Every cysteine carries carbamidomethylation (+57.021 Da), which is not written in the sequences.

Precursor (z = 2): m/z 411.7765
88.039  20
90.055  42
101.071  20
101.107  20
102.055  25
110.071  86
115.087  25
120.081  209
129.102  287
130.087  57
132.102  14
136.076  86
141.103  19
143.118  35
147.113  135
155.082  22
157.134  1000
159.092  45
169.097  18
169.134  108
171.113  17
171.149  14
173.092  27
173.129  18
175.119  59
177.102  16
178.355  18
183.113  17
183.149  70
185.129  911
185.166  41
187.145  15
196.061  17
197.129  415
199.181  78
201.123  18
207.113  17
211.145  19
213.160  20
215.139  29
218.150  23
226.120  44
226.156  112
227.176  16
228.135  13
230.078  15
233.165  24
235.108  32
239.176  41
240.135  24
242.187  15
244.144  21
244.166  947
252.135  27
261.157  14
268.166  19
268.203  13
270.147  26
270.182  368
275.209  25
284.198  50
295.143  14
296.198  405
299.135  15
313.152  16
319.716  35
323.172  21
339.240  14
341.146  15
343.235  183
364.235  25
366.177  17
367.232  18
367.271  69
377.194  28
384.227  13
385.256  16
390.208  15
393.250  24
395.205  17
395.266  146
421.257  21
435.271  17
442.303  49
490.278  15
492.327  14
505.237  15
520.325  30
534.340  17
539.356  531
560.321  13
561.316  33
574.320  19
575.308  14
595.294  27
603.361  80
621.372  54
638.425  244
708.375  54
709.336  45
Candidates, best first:
1) AIVPVVPK | 99%
Molecular formula: C40H71N9O9 | Theoretical neutral mass: 821.5375 Da | Intensity explained: 73% | Bonds covered: 6 of 7 | Observed mass: 821.538 Da
Fragment ions:
157.13,a2
244.17,y2
185.13,b2
539.36,y5
197.13,int VP
296.20,int VPV
270.18,y5^2
129.10,y1-H2O
638.43,y6
343.24,y3
395.27,int VPVV
147.11,y1
226.16,y2-H2O
169.13,int VP-CO
130.09,y1-NH3
284.20,b3
442.30,y4
185.17,int IV-CO
319.72,y6^2
393.25,int PVVP
101.11,immonium K
213.16,int IV

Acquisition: Sample from Arabidopsis thaliana. Recorded for this sample: material: whole seedlings; time: 11 days old. enzyme=trypsin. Instrument: Orbitrap Fusion Lumos; fragmentation: HCD.